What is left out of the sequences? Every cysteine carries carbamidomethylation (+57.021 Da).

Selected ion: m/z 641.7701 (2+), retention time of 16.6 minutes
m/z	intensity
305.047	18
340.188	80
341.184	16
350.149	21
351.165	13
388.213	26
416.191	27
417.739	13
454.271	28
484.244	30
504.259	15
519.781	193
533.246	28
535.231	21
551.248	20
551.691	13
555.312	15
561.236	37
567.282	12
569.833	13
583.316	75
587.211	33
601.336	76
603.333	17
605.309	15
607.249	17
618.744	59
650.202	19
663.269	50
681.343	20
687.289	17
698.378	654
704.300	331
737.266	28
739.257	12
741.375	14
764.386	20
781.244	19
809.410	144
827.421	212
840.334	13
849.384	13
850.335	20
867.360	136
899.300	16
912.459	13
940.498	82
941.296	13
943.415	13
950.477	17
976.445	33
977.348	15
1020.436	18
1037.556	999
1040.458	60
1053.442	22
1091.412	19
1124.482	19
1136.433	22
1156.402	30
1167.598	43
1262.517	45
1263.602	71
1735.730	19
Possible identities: {"GTAWYPGENCK": "99%"}
Formula: C56H79N15O18S
Monoisotopic mass: 1281.5448 Da
Error: -14.9 ppm
Matched intensity: 15%
Bond coverage: 6 of 10
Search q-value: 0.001
Protein: Large ribosomal subunit protein bL27m (PDIGIT_LOCUS3111, A0A9W4XFL4)
Position in protein: 90-100
Taxon: Periconia digitata
Fragment assignments:
  704.30 y6
  867.36 y7
  561.24 b5-H2O
  416.19 b4
  1136.43 b10
  1053.44 y8
  850.34 y7-NH3
  1124.48 y9
  607.25 y5

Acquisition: Organism: Periconia digitata. Sample conditions: strain: Y3 (CNCM I-4278); material: mycelium. Protease: trypsin. Data were collected on timsTOF Pro.